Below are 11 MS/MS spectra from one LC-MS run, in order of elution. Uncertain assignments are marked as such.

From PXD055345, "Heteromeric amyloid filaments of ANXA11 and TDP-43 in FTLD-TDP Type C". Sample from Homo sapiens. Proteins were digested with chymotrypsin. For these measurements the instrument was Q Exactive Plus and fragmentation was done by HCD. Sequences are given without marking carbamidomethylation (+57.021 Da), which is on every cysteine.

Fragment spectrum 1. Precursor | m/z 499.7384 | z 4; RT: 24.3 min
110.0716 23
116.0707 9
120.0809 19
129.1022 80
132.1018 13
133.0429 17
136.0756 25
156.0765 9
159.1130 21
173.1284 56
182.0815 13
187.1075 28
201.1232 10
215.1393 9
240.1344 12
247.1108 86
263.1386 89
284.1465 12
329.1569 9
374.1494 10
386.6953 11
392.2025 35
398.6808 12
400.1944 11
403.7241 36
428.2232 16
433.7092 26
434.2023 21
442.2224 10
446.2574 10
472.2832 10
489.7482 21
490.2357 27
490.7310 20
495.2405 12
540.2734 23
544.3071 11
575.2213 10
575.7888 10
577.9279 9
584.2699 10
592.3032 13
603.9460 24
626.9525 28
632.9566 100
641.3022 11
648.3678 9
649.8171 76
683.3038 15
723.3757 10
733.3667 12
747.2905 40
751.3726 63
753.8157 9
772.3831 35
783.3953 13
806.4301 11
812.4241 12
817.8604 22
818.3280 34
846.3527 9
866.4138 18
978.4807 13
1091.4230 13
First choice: VSDREGSDATGDGTKEKPF
Assignment confidence: 90%
Molecular formula: C82H130N24O34; Mass error: +3.2 ppm; Bonds covered: 8 of 18
Peak annotations:
110.0716 23 unknown
116.0707 9 unknown
120.0809 19 imm(F)
129.1022 80 unknown
132.1018 13 unknown
133.0429 17 unknown
136.0756 25 unknown
156.0765 9 unknown
159.1130 21 a2
173.1284 56 unknown
182.0815 13 unknown
187.1075 28 b2
201.1232 10 unknown
215.1393 9 unknown
240.1344 12 unknown
247.1108 86 unknown
263.1386 89 y2
284.1465 12 unknown
329.1569 9 unknown
374.1494 10 unknown
386.6953 11 unknown
392.2025 35 unknown
398.6808 12 unknown
400.1944 11 unknown
403.7241 36 y7²⁺
428.2232 16 unknown
433.7092 26 unknown
434.2023 21 unknown
442.2224 10 unknown
446.2574 10 unknown
472.2832 10 unknown
489.7482 21 y9²⁺
490.2357 27 unknown
490.7310 20 unknown
495.2405 12 unknown
540.2734 23 y10²⁺
544.3071 11 unknown
575.2213 10 unknown
575.7888 10 y11²⁺
577.9279 9 unknown
584.2699 10 unknown
592.3032 13 unknown
603.9460 24 y17³⁺
626.9525 28 unknown
632.9566 100 y18³⁺
641.3022 11 unknown
648.3678 9 y5
649.8171 76 unknown
683.3038 15 unknown
723.3757 10 unknown
733.3667 12 unknown
747.2905 40 unknown
751.3726 63 unknown
753.8157 9 unknown
772.3831 35 unknown
783.3953 13 unknown
806.4301 11 unknown
812.4241 12 unknown
817.8604 22 unknown
818.3280 34 unknown
846.3527 9 b8
866.4138 18 unknown
978.4807 13 y9
1091.4230 13 unknown

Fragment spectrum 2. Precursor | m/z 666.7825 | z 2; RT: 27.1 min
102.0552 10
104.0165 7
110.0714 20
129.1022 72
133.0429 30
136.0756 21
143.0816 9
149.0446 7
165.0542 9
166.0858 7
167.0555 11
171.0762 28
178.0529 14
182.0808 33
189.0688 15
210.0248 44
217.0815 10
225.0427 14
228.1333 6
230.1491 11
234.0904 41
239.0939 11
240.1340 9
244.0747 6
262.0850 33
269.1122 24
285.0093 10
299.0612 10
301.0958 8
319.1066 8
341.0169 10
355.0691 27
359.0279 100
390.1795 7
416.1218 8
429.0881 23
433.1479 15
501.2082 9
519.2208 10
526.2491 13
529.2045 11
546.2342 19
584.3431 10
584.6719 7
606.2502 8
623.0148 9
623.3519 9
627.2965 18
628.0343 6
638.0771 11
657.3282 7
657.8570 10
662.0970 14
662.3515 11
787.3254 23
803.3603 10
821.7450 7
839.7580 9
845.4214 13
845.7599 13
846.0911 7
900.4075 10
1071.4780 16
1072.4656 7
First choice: CTGNLCTKESY
Assignment confidence: 99%
Molecular formula: C53H85N15O21S2; Mass error: +1.4 ppm; Bonds covered: 8 of 10
Peak annotations:
102.0552 10 imm(E)
104.0165 7 unknown
110.0714 20 unknown
129.1022 72 unknown
133.0429 30 a1
136.0756 21 imm(Y)
143.0816 9 unknown
149.0446 7 unknown
165.0542 9 unknown
166.0858 7 unknown
167.0555 11 unknown
171.0762 28 unknown
178.0529 14 unknown
182.0808 33 y1
189.0688 15 unknown
210.0248 44 unknown
217.0815 10 unknown
225.0427 14 unknown
228.1333 6 unknown
230.1491 11 unknown
234.0904 41 a2
239.0939 11 unknown
240.1340 9 unknown
244.0747 6 b2-H2O
262.0850 33 b2
269.1122 24 y2
285.0093 10 unknown
299.0612 10 unknown
301.0958 8 b3-H2O
319.1066 8 b3
341.0169 10 unknown
355.0691 27 unknown
359.0279 100 unknown
390.1795 7 int(CTK)
416.1218 8 b4-NH3
429.0881 23 unknown
433.1479 15 b4
501.2082 9 unknown
519.2208 10 int(CTKE)
526.2491 13 y4
529.2045 11 b5-NH3
546.2342 19 b5
584.3431 10 unknown
584.6719 7 unknown
606.2502 8 unknown
623.0148 9 unknown
623.3519 9 unknown
627.2965 18 y5
628.0343 6 unknown
638.0771 11 unknown
657.3282 7 unknown
657.8570 10 unknown
662.0970 14 unknown
662.3515 11 unknown
787.3254 23 y6
803.3603 10 unknown
821.7450 7 unknown
839.7580 9 unknown
845.4214 13 unknown
845.7599 13 unknown
846.0911 7 unknown
900.4075 10 y7
1071.4780 16 y9
1072.4656 7 unknown

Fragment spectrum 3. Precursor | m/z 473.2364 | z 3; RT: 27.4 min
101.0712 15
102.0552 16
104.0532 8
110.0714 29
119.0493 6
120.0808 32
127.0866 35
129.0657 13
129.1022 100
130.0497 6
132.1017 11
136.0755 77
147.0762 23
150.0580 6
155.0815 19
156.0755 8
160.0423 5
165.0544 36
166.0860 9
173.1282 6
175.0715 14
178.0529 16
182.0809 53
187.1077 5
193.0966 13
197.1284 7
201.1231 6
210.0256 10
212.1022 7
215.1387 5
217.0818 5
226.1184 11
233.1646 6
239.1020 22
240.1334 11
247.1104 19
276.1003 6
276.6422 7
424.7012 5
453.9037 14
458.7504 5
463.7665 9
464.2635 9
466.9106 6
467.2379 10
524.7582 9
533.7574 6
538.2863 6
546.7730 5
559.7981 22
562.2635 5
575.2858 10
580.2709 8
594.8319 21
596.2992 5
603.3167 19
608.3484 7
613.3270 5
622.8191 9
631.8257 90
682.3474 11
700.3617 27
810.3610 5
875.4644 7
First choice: SSNKYTEKQIGY
Assignment confidence: 99%
Molecular formula: C62H96N16O22; Mass error: -0.8 ppm; Bonds covered: 6 of 11
Peak annotations:
101.0712 15 imm(Q)
102.0552 16 imm(E)
104.0532 8 unknown
110.0714 29 unknown
119.0493 6 unknown
120.0808 32 unknown
127.0866 35 unknown
129.0657 13 unknown
129.1022 100 unknown
130.0497 6 unknown
132.1017 11 unknown
136.0755 77 imm(Y)
147.0762 23 a2
150.0580 6 unknown
155.0815 19 unknown
156.0755 8 unknown
160.0423 5 unknown
165.0544 36 unknown
166.0860 9 unknown
173.1282 6 unknown
175.0715 14 b2
178.0529 16 unknown
182.0809 53 y1
187.1077 5 unknown
193.0966 13 unknown
197.1284 7 unknown
201.1231 6 unknown
210.0256 10 unknown
212.1022 7 unknown
215.1387 5 unknown
217.0818 5 unknown
226.1184 11 unknown
233.1646 6 unknown
239.1020 22 y2
240.1334 11 unknown
247.1104 19 unknown
276.1003 6 unknown
276.6422 7 unknown
424.7012 5 unknown
453.9037 14 unknown
458.7504 5 unknown
463.7665 9 unknown
464.2635 9 unknown
466.9106 6 unknown
467.2379 10 unknown
524.7582 9 b9-H2O²⁺
533.7574 6 b9²⁺
538.2863 6 unknown
546.7730 5 unknown
559.7981 22 unknown
562.2635 5 b5-H2O
575.2858 10 unknown
580.2709 8 b5
594.8319 21 unknown
596.2992 5 unknown
603.3167 19 unknown
608.3484 7 unknown
613.3270 5 unknown
622.8191 9 unknown
631.8257 90 unknown
682.3474 11 unknown
700.3617 27 unknown
810.3610 5 b7
875.4644 7 unknown

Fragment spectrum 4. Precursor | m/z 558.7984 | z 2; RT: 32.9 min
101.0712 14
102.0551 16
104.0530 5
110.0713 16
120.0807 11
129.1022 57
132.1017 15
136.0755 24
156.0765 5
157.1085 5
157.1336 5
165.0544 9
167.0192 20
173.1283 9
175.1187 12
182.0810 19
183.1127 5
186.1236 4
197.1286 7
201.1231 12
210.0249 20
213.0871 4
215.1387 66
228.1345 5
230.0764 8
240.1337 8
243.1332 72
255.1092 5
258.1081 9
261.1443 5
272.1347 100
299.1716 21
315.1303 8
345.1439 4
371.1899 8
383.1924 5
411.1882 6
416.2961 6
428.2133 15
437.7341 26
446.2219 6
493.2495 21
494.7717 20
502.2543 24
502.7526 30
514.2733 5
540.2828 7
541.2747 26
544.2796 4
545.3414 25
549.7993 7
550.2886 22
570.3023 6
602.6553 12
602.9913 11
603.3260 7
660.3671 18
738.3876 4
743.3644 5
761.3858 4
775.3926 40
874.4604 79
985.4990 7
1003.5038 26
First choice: IEVDDERKL
Assignment confidence: 99%
Molecular formula: C47H81N13O18; Mass error: -0.0 ppm; Bonds covered: 7 of 8
Peak annotations:
101.0712 14 unknown
102.0551 16 imm(E)
104.0530 5 unknown
110.0713 16 unknown
120.0807 11 unknown
129.1022 57 unknown
132.1017 15 y1
136.0755 24 unknown
156.0765 5 unknown
157.1085 5 unknown
157.1336 5 unknown
165.0544 9 unknown
167.0192 20 unknown
173.1283 9 unknown
175.1187 12 unknown
182.0810 19 unknown
183.1127 5 unknown
186.1236 4 unknown
197.1286 7 unknown
201.1231 12 unknown
210.0249 20 unknown
213.0871 4 unknown
215.1387 66 a2
228.1345 5 unknown
230.0764 8 unknown
240.1337 8 unknown
243.1332 72 b2
255.1092 5 unknown
258.1081 9 unknown
261.1443 5 unknown
272.1347 100 unknown
299.1716 21 unknown
315.1303 8 unknown
345.1439 4 unknown
371.1899 8 unknown
383.1924 5 unknown
411.1882 6 unknown
416.2961 6 y3
428.2133 15 unknown
437.7341 26 y7²⁺
446.2219 6 unknown
493.2495 21 b8²⁺
494.7717 20 unknown
502.2543 24 y8²⁺
502.7526 30 y8²⁺ 13C
514.2733 5 unknown
540.2828 7 unknown
541.2747 26 unknown
544.2796 4 unknown
545.3414 25 y4
549.7993 7 unknown
550.2886 22 precursor-NH3²⁺
570.3023 6 unknown
602.6553 12 unknown
602.9913 11 unknown
603.3260 7 unknown
660.3671 18 y5
738.3876 4 unknown
743.3644 5 unknown
761.3858 4 unknown
775.3926 40 y6
874.4604 79 y7
985.4990 7 b8
1003.5038 26 y8

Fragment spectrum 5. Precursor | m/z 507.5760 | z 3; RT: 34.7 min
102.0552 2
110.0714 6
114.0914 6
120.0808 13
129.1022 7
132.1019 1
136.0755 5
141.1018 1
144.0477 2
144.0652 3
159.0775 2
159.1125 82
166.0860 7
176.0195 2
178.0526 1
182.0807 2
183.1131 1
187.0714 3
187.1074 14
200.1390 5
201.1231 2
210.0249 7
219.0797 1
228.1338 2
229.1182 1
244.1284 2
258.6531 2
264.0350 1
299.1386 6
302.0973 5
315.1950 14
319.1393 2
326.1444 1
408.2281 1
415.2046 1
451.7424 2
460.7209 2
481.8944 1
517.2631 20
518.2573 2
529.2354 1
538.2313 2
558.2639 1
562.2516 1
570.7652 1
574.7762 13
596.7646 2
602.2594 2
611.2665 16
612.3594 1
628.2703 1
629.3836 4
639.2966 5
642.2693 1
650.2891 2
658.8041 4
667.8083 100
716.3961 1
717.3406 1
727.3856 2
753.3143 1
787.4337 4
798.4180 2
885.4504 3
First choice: SVGEDMSADGRRQL
Assignment confidence: 99%
Molecular formula: C59H101N21O24S; Mass error: +0.8 ppm; Bonds covered: 9 of 13
Peak annotations:
102.0552 2 imm(E)
110.0714 6 unknown
114.0914 6 y1-H2O
120.0808 13 unknown
129.1022 7 unknown
132.1019 1 y1
136.0755 5 unknown
141.1018 1 unknown
144.0477 2 unknown
144.0652 3 unknown
159.0775 2 int(SA)
159.1125 82 a2
166.0860 7 unknown
176.0195 2 unknown
178.0526 1 unknown
182.0807 2 unknown
183.1131 1 unknown
187.0714 3 int(GE)
187.1074 14 b2
200.1390 5 unknown
201.1231 2 unknown
210.0249 7 unknown
219.0797 1 int(MS)
228.1338 2 unknown
229.1182 1 unknown
244.1284 2 b3
258.6531 2 unknown
264.0350 1 unknown
299.1386 6 unknown
302.0973 5 int(GED)
315.1950 14 y5²⁺
319.1393 2 unknown
326.1444 1 unknown
408.2281 1 y7²⁺
415.2046 1 unknown
451.7424 2 y8²⁺
460.7209 2 unknown
481.8944 1 unknown
517.2631 20 y9²⁺
518.2573 2 unknown
529.2354 1 unknown
538.2313 2 unknown
558.2639 1 unknown
562.2516 1 unknown
570.7652 1 unknown
574.7762 13 y10²⁺
596.7646 2 unknown
602.2594 2 unknown
611.2665 16 unknown
612.3594 1 y5-NH3
628.2703 1 unknown
629.3836 4 y5
639.2966 5 y11²⁺
642.2693 1 unknown
650.2891 2 unknown
658.8041 4 y12-H2O²⁺
667.8083 100 y12²⁺
716.3961 1 unknown
717.3406 1 y13²⁺
727.3856 2 y6-NH3
753.3143 1 unknown
787.4337 4 unknown
798.4180 2 y7-NH3
885.4504 3 y8-NH3

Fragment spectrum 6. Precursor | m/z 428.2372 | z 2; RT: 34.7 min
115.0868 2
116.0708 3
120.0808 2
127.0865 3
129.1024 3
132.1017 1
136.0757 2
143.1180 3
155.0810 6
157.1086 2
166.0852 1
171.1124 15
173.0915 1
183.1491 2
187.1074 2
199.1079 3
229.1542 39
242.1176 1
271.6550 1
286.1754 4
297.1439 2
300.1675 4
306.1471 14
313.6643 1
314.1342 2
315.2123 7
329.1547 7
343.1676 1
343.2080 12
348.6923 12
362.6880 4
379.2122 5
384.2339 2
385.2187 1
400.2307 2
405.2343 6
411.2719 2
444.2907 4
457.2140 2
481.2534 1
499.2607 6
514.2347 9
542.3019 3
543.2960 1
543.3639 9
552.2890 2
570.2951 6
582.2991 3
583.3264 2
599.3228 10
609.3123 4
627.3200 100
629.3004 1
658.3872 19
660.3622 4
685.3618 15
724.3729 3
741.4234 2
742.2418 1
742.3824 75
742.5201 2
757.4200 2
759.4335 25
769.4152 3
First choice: LGGRDAGPL
Assignment confidence: 99%
Molecular formula: C36H62N12O12; Mass error: -1.4 ppm; Bonds covered: 7 of 8
Peak annotations:
115.0868 2 unknown
116.0708 3 unknown
120.0808 2 unknown
127.0865 3 int(GP-CO)
129.1024 3 unknown
132.1017 1 y1
136.0757 2 unknown
143.1180 3 a2
155.0810 6 int(GP)
157.1086 2 unknown
166.0852 1 unknown
171.1124 15 b2
173.0915 1 unknown
183.1491 2 unknown
187.1074 2 unknown
199.1079 3 unknown
229.1542 39 y2
242.1176 1 unknown
271.6550 1 unknown
286.1754 4 y3
297.1439 2 unknown
300.1675 4 unknown
306.1471 14 unknown
313.6643 1 unknown
314.1342 2 unknown
315.2123 7 unknown
329.1547 7 int(GRD)
343.1676 1 unknown
343.2080 12 unknown
348.6923 12 unknown
362.6880 4 b8²⁺
379.2122 5 unknown
384.2339 2 b4
385.2187 1 unknown
400.2307 2 unknown
405.2343 6 unknown
411.2719 2 unknown
444.2907 4 unknown
457.2140 2 unknown
481.2534 1 b5-H2O
499.2607 6 b5
514.2347 9 unknown
542.3019 3 a6
543.2960 1 unknown
543.3639 9 unknown
552.2890 2 b6-H2O
570.2951 6 b6
582.2991 3 unknown
583.3264 2 unknown
599.3228 10 a7
609.3123 4 b7-H2O
627.3200 100 b7
629.3004 1 unknown
658.3872 19 unknown
660.3622 4 unknown
685.3618 15 y7
724.3729 3 b8
741.4234 2 unknown
742.2418 1 unknown
742.3824 75 y8
742.5201 2 unknown
757.4200 2 unknown
759.4335 25 unknown
769.4152 3 unknown

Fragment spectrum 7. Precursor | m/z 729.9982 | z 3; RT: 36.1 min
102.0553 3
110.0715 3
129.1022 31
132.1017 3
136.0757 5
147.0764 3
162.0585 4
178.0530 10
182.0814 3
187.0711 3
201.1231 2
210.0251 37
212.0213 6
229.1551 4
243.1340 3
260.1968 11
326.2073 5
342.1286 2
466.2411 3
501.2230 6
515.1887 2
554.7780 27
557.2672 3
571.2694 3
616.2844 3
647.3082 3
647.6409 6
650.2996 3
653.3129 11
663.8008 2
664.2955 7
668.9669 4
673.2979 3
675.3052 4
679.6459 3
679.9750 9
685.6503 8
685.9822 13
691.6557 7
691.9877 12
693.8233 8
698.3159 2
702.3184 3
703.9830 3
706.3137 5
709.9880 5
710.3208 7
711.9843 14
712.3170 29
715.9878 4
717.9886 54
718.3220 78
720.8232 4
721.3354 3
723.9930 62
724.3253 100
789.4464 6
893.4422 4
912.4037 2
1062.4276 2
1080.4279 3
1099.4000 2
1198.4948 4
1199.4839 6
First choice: DDRGRSDYDGIGSRGDRSGF
Assignment confidence: 60%
Peak annotations:
102.0553 3 unknown
110.0715 3 unknown
129.1022 31 unknown
132.1017 3 unknown
136.0757 5 imm(Y)
147.0764 3 unknown
162.0585 4 unknown
178.0530 10 unknown
182.0814 3 unknown
187.0711 3 unknown
201.1231 2 unknown
210.0251 37 unknown
212.0213 6 unknown
229.1551 4 unknown
243.1340 3 unknown
260.1968 11 unknown
326.2073 5 unknown
342.1286 2 unknown
466.2411 3 y4
501.2230 6 unknown
515.1887 2 unknown
554.7780 27 y11²⁺
557.2672 3 unknown
571.2694 3 unknown
616.2844 3 unknown
647.3082 3 unknown
647.6409 6 unknown
650.2996 3 unknown
653.3129 11 y18³⁺
663.8008 2 unknown
664.2955 7 unknown
668.9669 4 unknown
673.2979 3 unknown
675.3052 4 unknown
679.6459 3 unknown
679.9750 9 unknown
685.6503 8 unknown
685.9822 13 unknown
691.6557 7 y19³⁺
691.9877 12 y19³⁺ 13C
693.8233 8 y13²⁺
698.3159 2 unknown
702.3184 3 unknown
703.9830 3 unknown
706.3137 5 unknown
709.9880 5 unknown
710.3208 7 unknown
711.9843 14 unknown
712.3170 29 unknown
715.9878 4 unknown
717.9886 54 unknown
718.3220 78 unknown
720.8232 4 unknown
721.3354 3 unknown
723.9930 62 precursor-H2O³⁺
724.3253 100 precursor-NH3³⁺
789.4464 6 unknown
893.4422 4 unknown
912.4037 2 unknown
1062.4276 2 b9-H2O
1080.4279 3 b9
1099.4000 2 unknown
1198.4948 4 unknown
1199.4839 6 unknown

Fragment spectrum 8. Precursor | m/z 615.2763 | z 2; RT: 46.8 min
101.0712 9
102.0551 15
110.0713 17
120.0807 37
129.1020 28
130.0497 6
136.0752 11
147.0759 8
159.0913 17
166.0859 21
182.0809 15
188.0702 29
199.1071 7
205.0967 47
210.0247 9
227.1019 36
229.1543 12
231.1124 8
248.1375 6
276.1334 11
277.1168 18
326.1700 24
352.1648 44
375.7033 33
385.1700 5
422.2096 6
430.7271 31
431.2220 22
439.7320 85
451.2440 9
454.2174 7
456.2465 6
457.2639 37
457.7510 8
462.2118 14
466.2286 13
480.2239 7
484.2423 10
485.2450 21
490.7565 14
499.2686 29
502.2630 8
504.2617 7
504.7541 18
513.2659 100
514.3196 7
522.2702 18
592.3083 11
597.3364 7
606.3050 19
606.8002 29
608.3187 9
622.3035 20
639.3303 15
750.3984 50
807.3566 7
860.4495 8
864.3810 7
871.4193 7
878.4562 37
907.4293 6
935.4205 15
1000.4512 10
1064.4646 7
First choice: TM[Oxidation]SRSLDGAEF
Assignment confidence: 90%
Molecular formula: C50H80N14O20S; Mass error: -1.1 ppm; Bonds covered: 4 of 10
Peak annotations:
101.0712 9 unknown
102.0551 15 imm(E)
110.0713 17 unknown
120.0807 37 imm(F)
129.1020 28 unknown
130.0497 6 unknown
136.0752 11 unknown
147.0759 8 unknown
159.0913 17 unknown
166.0859 21 y1
182.0809 15 unknown
188.0702 29 unknown
199.1071 7 unknown
205.0967 47 unknown
210.0247 9 unknown
227.1019 36 unknown
229.1543 12 unknown
231.1124 8 unknown
248.1375 6 unknown
276.1334 11 unknown
277.1168 18 y2-H2O
326.1700 24 unknown
352.1648 44 unknown
375.7033 33 unknown
385.1700 5 unknown
422.2096 6 unknown
430.7271 31 unknown
431.2220 22 unknown
439.7320 85 unknown
451.2440 9 unknown
454.2174 7 unknown
456.2465 6 unknown
457.2639 37 unknown
457.7510 8 unknown
462.2118 14 unknown
466.2286 13 unknown
480.2239 7 unknown
484.2423 10 unknown
485.2450 21 unknown
490.7565 14 unknown
499.2686 29 unknown
502.2630 8 unknown
504.2617 7 unknown
504.7541 18 unknown
513.2659 100 unknown
514.3196 7 unknown
522.2702 18 unknown
592.3083 11 unknown
597.3364 7 unknown
606.3050 19 unknown
606.8002 29 unknown
608.3187 9 unknown
622.3035 20 unknown
639.3303 15 unknown
750.3984 50 unknown
807.3566 7 b7
860.4495 8 unknown
864.3810 7 b8
871.4193 7 b9-CH4SO
878.4562 37 unknown
907.4293 6 a9
935.4205 15 b9
1000.4512 10 unknown
1064.4646 7 b10

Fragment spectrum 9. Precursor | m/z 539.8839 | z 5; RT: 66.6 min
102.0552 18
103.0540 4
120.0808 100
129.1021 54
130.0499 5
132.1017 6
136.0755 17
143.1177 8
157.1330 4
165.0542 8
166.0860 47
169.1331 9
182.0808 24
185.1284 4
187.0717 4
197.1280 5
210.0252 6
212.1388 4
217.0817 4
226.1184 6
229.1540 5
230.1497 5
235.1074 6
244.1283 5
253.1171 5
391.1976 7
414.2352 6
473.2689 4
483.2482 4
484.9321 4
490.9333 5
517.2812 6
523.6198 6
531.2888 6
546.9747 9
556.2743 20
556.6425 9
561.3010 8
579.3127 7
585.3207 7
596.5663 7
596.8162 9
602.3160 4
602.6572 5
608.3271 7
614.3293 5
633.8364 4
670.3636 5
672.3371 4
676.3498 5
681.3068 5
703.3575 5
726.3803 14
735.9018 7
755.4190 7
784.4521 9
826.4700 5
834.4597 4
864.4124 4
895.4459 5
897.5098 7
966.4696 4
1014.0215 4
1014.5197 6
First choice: TKDKSVAEKNKGPSPVSSEGIKDFF
Assignment confidence: 90%
Molecular formula: C119H191N31O40; Mass error: -1.2 ppm; Bonds covered: 9 of 24
Peak annotations:
102.0552 18 imm(E)
103.0540 4 unknown
120.0808 100 imm(F)
129.1021 54 unknown
130.0499 5 unknown
132.1017 6 unknown
136.0755 17 unknown
143.1177 8 unknown
157.1330 4 unknown
165.0542 8 unknown
166.0860 47 y1
169.1331 9 unknown
182.0808 24 unknown
185.1284 4 unknown
187.0717 4 unknown
197.1280 5 unknown
210.0252 6 unknown
212.1388 4 b2-H2O
217.0817 4 unknown
226.1184 6 unknown
229.1540 5 unknown
230.1497 5 b2
235.1074 6 unknown
244.1283 5 unknown
253.1171 5 unknown
391.1976 7 int(KDF)
414.2352 6 int(GIKD)
473.2689 4 b4
483.2482 4 unknown
484.9321 4 unknown
490.9333 5 b14³⁺
517.2812 6 unknown
523.6198 6 unknown
531.2888 6 unknown
546.9747 9 unknown
556.2743 20 y4
556.6425 9 unknown
561.3010 8 unknown
579.3127 7 unknown
585.3207 7 b17³⁺
596.5663 7 unknown
596.8162 9 unknown
602.3160 4 unknown
602.6572 5 unknown
608.3271 7 unknown
614.3293 5 b18³⁺
633.8364 4 unknown
670.3636 5 unknown
672.3371 4 unknown
676.3498 5 b20³⁺
681.3068 5 unknown
703.3575 5 unknown
726.3803 14 y6
735.9018 7 b14²⁺
755.4190 7 unknown
784.4521 9 unknown
826.4700 5 unknown
834.4597 4 unknown
864.4124 4 unknown
895.4459 5 unknown
897.5098 7 unknown
966.4696 4 unknown
1014.0215 4 b20²⁺
1014.5197 6 b20²⁺ 13C

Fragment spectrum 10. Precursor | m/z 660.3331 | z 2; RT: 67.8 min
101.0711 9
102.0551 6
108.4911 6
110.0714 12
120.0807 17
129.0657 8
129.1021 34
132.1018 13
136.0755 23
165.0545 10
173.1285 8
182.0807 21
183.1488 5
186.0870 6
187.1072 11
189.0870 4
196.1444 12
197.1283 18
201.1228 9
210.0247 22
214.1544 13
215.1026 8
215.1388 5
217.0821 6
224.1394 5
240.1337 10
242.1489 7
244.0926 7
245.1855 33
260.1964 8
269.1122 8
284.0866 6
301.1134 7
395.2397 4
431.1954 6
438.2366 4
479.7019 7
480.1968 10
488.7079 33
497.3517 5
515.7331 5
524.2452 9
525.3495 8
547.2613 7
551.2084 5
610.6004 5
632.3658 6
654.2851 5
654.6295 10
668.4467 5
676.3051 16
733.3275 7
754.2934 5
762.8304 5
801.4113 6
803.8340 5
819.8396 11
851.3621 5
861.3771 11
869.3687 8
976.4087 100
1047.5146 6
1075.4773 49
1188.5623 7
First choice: FRDQEGQDVLL
Assignment confidence: 99%
Molecular formula: C57H90N16O20; Mass error: -0.1 ppm; Bonds covered: 7 of 10
Peak annotations:
101.0711 9 imm(Q)
102.0551 6 imm(E)
108.4911 6 unknown
110.0714 12 unknown
120.0807 17 imm(F)
129.0657 8 unknown
129.1021 34 unknown
132.1018 13 y1
136.0755 23 unknown
165.0545 10 unknown
173.1285 8 unknown
182.0807 21 unknown
183.1488 5 unknown
186.0870 6 int(GQ)
187.1072 11 int(DV-CO)
189.0870 4 unknown
196.1444 12 unknown
197.1283 18 unknown
201.1228 9 unknown
210.0247 22 unknown
214.1544 13 unknown
215.1026 8 int(DV)
215.1388 5 unknown
217.0821 6 unknown
224.1394 5 unknown
240.1337 10 unknown
242.1489 7 unknown
244.0926 7 int(DQ)
245.1855 33 y2
260.1964 8 unknown
269.1122 8 unknown
284.0866 6 unknown
301.1134 7 int(GQD)
395.2397 4 unknown
431.1954 6 b7²⁺
438.2366 4 unknown
479.7019 7 b8-H2O²⁺
480.1968 10 b8-NH3²⁺
488.7079 33 b8²⁺
497.3517 5 unknown
515.7331 5 unknown
524.2452 9 unknown
525.3495 8 unknown
547.2613 7 b4
551.2084 5 unknown
610.6004 5 unknown
632.3658 6 unknown
654.2851 5 unknown
654.6295 10 unknown
668.4467 5 unknown
676.3051 16 b5
733.3275 7 b6
754.2934 5 unknown
762.8304 5 unknown
801.4113 6 unknown
803.8340 5 unknown
819.8396 11 unknown
851.3621 5 unknown
861.3771 11 b7
869.3687 8 unknown
976.4087 100 b8
1047.5146 6 unknown
1075.4773 49 b9
1188.5623 7 b10

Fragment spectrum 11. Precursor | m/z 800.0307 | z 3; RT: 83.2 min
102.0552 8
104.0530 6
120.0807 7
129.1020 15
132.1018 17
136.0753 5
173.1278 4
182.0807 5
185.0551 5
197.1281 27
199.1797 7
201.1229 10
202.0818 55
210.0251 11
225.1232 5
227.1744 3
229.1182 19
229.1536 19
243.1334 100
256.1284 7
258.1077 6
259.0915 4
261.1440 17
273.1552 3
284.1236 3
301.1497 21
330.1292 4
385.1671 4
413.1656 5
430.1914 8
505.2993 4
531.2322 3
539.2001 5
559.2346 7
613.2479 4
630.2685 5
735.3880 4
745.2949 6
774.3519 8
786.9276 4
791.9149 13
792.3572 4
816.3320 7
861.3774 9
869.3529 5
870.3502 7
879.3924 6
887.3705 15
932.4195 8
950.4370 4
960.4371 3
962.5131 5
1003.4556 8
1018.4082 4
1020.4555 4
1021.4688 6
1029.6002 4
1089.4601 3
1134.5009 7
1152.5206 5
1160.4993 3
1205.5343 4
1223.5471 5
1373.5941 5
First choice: SNVEEADAAMAASPHAVDGNTVEL
Assignment confidence: 99%
Molecular formula: C98H156N28O40S; Mass error: -2.2 ppm; Bonds covered: 13 of 23
Peak annotations:
102.0552 8 imm(E)
104.0530 6 imm(M)
120.0807 7 unknown
129.1020 15 unknown
132.1018 17 y1
136.0753 5 unknown
173.1278 4 int(TV-CO)
182.0807 5 unknown
185.0551 5 b2-NH3
197.1281 27 unknown
199.1797 7 unknown
201.1229 10 int(TV)
202.0818 55 b2
210.0251 11 unknown
225.1232 5 unknown
227.1744 3 unknown
229.1182 19 int(VE)
229.1536 19 unknown
243.1334 100 y2-H2O
256.1284 7 int(ASP)
258.1077 6 int(ADA)
259.0915 4 int(EE)
261.1440 17 y2
273.1552 3 a3
284.1236 3 b3-NH3
301.1497 21 b3
330.1292 4 int(EEA)
385.1671 4 unknown
413.1656 5 b4-NH3
430.1914 8 b4
505.2993 4 unknown
531.2322 3 unknown
539.2001 5 unknown
559.2346 7 b5
613.2479 4 b6-NH3
630.2685 5 b6
735.3880 4 unknown
745.2949 6 b7
774.3519 8 unknown
786.9276 4 unknown
791.9149 13 unknown
792.3572 4 unknown
816.3320 7 b8
861.3774 9 unknown
869.3529 5 b9-H2O
870.3502 7 b9-NH3
879.3924 6 unknown
887.3705 15 b9
932.4195 8 unknown
950.4370 4 unknown
960.4371 3 unknown
962.5131 5 unknown
1003.4556 8 unknown
1018.4082 4 b10
1020.4555 4 unknown
1021.4688 6 unknown
1029.6002 4 unknown
1089.4601 3 b11
1134.5009 7 unknown
1152.5206 5 unknown
1160.4993 3 b12
1205.5343 4 unknown
1223.5471 5 unknown
1373.5941 5 unknown